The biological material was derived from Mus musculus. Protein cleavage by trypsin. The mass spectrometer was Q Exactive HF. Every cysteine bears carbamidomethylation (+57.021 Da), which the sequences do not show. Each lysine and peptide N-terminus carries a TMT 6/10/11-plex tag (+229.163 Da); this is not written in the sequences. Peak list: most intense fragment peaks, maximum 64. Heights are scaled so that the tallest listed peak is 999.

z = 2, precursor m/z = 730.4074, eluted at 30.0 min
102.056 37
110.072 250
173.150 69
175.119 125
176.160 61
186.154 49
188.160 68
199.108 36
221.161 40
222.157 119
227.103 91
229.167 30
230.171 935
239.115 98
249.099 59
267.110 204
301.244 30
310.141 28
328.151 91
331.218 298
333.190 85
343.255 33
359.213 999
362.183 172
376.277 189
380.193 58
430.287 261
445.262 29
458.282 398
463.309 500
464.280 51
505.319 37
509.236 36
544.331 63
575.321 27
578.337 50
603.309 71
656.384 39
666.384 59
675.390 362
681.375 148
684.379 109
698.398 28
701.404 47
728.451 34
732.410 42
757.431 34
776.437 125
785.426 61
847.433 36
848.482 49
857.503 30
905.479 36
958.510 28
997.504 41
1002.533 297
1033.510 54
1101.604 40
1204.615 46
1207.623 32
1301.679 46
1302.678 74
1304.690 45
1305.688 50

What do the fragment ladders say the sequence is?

For the precursor at m/z 730.4074 in charge state 2+, the neutral mass is 1458.800 Da.

For the y series, read from the C-terminus and start from water plus a proton (19.018):
y1 376.277: +357.259 = K(+229.16)
y2 463.309: +87.032 = S
y3 578.337: +115.028 = D
y4 675.390: +97.053 = P
y5 776.437: +101.047 = T
y6 905.479: +129.042 = E
y7 1002.533: +97.054 = P
y8 1101.604: +99.071 = V
MH+ exceeds the last y ion by 358.20, corresponding to E with the terminal +229.16

Reading from the N-terminal end, the b series starts at a proton (1.007):
b1 359.213: +358.206 = E with the terminal +229.16
b2 458.282: +99.069 = V
b4 684.379: +226.097 = possibly E + P
b5 785.426: +101.047 = T
b7 997.504: +212.078 = possibly D + P
Mass difference, last b ion to MH+ minus H2O: 444.29 = possibly K(+229.16) + S

EVPETPDSK, calculated mass 1458.797 Da, is the peptide that was matched.

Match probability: 99%
Ions assigned:
  102.056 imm E
  199.108 internal TP
  227.103 internal PE
  230.171 cleaved tag
  310.141 internal PET-H2O
  328.151 internal PET
  331.218 a1
  359.213 b1
  376.277 y1
  430.287 a2
  458.282 b2
  463.309 y2
  578.337 y3
  656.384 a4
  675.390 y4
  684.379 b4
  757.431 a5
  776.437 y5
  785.426 b5
  905.479 y6
  997.504 b7
  1002.533 y7
  1101.604 y8